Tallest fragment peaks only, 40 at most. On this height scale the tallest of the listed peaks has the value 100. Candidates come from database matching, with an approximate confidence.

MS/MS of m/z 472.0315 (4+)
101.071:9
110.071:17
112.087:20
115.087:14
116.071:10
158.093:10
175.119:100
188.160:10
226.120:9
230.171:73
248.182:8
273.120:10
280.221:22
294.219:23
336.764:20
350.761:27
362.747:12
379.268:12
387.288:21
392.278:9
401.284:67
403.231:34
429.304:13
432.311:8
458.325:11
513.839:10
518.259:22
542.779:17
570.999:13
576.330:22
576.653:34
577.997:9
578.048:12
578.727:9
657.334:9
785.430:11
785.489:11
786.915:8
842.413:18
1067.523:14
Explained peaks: 101.071 imm Q; 112.087 imm R-NH3; 158.093 y1-NH3; 175.119 y1; 226.120 int. PQ; 230.171 tag ion; 273.120 y2-NH3; 294.219 b1++; 350.761 b2++; 392.278 b3-H2O++; 401.284 b3++; 403.231 y3; 513.839 b5++; 518.259 y4; 542.779 y9++; 570.999 b11+++; 657.334 y5-NH3; 842.413 y7-NH3; 1067.523 y9-NH3
Assignment: [TMT6plex]-K[TMT6plex]LTPQGQRDLDR [secure]
Monoisotopic mass: 1884.0947 Da
Precursor mass error: +1.2 ppm
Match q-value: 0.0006
Taxon: Mus musculus
Stretches of unproven order: P4-Q5, G6-R8, L10-D11

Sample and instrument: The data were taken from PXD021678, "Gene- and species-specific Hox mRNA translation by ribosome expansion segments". The sample was taken from Mus musculus. Sample conditions: strain: C3H/10T1/2; material: cell lysate; extract: 4xS1m aptamer RNA pulldown, RNase A eluate. Protein cleavage by trypsin. Fragmentation by HCD; spectra measured on LTQ Orbitrap Elite.